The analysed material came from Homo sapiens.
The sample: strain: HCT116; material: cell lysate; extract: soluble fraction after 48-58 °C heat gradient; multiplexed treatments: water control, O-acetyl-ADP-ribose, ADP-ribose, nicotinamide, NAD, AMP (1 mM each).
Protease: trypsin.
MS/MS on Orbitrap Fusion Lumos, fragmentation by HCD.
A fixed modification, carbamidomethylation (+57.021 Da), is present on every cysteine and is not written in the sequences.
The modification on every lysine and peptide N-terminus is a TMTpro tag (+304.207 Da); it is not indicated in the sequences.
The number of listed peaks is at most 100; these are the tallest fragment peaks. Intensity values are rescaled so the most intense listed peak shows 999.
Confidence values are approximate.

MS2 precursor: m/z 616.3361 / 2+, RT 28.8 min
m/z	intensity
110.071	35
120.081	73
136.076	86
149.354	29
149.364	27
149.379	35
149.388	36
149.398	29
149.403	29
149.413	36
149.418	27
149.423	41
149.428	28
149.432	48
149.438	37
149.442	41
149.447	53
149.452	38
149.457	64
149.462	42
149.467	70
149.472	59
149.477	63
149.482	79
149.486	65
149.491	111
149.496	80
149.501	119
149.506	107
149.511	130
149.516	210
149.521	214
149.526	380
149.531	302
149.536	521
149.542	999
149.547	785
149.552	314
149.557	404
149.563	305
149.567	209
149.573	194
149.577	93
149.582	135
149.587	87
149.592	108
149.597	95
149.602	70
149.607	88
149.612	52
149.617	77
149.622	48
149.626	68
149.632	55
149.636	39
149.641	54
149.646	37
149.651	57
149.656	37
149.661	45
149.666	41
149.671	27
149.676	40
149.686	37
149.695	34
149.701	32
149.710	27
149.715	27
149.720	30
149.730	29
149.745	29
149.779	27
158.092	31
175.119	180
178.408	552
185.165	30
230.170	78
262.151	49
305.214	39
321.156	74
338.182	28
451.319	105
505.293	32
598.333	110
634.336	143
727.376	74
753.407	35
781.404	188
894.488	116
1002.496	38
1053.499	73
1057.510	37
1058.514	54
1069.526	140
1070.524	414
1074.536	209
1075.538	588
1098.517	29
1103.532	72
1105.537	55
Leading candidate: AEEFLYR (prob. 25%) or anything else (prob. 75%)
Peak assignments: imm F (120.081), imm Y (136.076), y1-17 (158.092), y1 (175.119), whole tag (305.214), y2-17 (321.156), y2 (338.182), b2 (505.293), y4 (598.333), b3 (634.336), y5 (727.376), a4 (753.407), b4 (781.404), b5 (894.488)